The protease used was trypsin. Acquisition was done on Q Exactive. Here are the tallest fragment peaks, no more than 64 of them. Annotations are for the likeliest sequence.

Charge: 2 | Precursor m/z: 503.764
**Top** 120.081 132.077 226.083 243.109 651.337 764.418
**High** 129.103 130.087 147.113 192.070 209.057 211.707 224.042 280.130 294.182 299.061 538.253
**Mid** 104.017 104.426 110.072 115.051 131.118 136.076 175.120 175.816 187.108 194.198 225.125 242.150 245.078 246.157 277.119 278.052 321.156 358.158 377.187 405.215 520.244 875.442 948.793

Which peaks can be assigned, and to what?
ion	m/z
y1+	147.113
y2+	294.182
y4+	538.253
y5+	651.337
y6+	764.418
b2+	243.109
y1-H2O+	129.103
y1-NH3+	130.087
y3-H2O+	405.215
y4-H2O+	520.244
b2-NH3+	226.083
int. QL	242.150
int. N[Deamidated]E	245.078
int. EF	277.119
imm F	120.081

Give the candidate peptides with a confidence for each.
{"NQLIN[Deamidated]EFK": "99%"}

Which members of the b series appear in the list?
b2.

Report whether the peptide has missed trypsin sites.
No, none.

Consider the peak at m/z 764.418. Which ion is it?
The signal at m/z 764.418 corresponds to y6+, namely the last 6 residues (LINEFK), charge 1+.

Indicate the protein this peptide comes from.
Small ribosomal subunit protein uS15 (rpsO, P21473), residues 9 to 16.